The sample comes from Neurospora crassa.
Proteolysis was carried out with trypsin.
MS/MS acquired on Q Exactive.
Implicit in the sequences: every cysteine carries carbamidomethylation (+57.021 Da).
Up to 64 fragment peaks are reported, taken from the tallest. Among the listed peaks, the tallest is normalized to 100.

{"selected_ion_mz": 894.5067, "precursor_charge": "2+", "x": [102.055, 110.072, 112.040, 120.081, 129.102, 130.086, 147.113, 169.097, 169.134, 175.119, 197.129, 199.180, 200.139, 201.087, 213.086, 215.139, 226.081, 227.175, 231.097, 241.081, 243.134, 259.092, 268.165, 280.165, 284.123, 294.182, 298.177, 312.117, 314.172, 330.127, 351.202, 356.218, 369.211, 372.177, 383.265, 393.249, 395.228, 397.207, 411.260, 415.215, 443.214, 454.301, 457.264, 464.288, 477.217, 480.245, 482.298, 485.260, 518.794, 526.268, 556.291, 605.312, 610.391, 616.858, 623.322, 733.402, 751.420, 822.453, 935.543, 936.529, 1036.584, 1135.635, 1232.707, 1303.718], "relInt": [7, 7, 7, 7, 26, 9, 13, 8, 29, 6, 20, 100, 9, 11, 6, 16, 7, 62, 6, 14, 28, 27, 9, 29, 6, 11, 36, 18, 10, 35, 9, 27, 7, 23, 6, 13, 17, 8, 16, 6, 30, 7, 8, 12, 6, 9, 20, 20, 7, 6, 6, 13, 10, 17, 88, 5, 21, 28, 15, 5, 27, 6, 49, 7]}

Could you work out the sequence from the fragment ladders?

Precursor m/z = 894.5067, charge = 2+, neutral mass = 1786.999 Da.

The y-ion series, read from the C-terminus, with a start of 19.018 (water plus a proton):
y1 147.113: +128.095 = K
y2 294.182: +147.069 = F
y3 395.228: +101.046 = T
y4 526.268: +131.040 = M
y5 623.322: +97.054 = P
y6 751.420: +128.098 = K
y7 822.453: +71.033 = A
y8 935.543: +113.090 = L/I
y9 1036.584: +101.041 = T
y11 1232.707: +196.123 = a gap consistent with P + V
Whole peptide (MH+) minus the last y ion: 555.30 = unidentified residues

b series, read from the N-terminus, starting from a proton (1.007):
b2 227.175: +226.168 = a gap consistent with L/I + L/I
b3 356.218: +129.043 = E
b4 485.260: +129.042 = E
b5 556.291: +71.031 = A

What the steps support is [226.168 Da]EEA[196.123 Da]TLAKPMTFK; they leave the rest open. L stands for leucine or isoleucine, which have the same mass.

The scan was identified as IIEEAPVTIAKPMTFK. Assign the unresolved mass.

Gap 226.168 -> II (226.168)
Gap 196.123 -> PV (196.121)
The peptide's calculated mass is 1786.990 Da.

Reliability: near certain
Matched peaks: 199.180: a(2); 623.322: y(5); 227.175: b(2); 1232.707: y(11); 298.177: internal PVT; 330.127: internal EEA; 443.214: internal IEEA; 280.165: internal PVT-H2O; 169.134: internal PV-CO; 822.453: y(7); 243.134: internal IE; 259.092: internal EE; 1036.584: y(9); 356.218: b(3); 129.102: y(1)-H2O; 372.177: internal IEE; 751.420: y(6); 197.129: internal PV; 482.298: internal PVTIA; 485.260: b(4); 312.117: internal EEA-H2O; 616.858: y(11)²⁺; 395.228: y(3); 215.139: internal TI; 411.260: internal PVTI; 935.543: y(8); 241.081: internal EE-H2O; 147.113: y(1); 605.312: y(5)-H2O; 201.087: internal EA; 294.182: y(2); 610.391: internal PVTIAK; 130.086: y(1)-NH3; 268.165: internal APV; 200.139: internal AK; 169.097: internal AP; 457.264: a(4); 397.207: internal EAPV; 120.081: immonium F; 102.055: immonium E; 518.794: y(9)²⁺; 369.211: internal APVT; 526.268: y(4); 477.217: internal PMTF; 231.097: internal EE-CO; 556.291: b(5); 733.402: y(6)-H2O